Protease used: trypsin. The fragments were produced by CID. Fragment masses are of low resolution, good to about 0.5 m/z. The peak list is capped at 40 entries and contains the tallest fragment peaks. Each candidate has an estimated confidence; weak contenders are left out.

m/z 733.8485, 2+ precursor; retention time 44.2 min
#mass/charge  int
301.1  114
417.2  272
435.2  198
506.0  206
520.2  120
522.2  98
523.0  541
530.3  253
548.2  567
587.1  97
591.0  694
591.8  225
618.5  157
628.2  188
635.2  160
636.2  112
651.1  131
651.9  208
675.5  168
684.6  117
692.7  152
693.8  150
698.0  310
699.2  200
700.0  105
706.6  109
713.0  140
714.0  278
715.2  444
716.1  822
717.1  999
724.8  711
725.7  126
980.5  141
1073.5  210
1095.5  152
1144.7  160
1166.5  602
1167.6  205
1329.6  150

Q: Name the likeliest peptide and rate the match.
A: HYADTYGEELLR (confidence 0.99)

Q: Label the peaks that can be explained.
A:
ion	m/z
b2	301.1
y4	530.3
y9^2	548.2
y6	716.1
p-18^2	724.8
y8	980.5
y9	1095.5
y10	1166.5
y10 13C	1167.6
y11	1329.6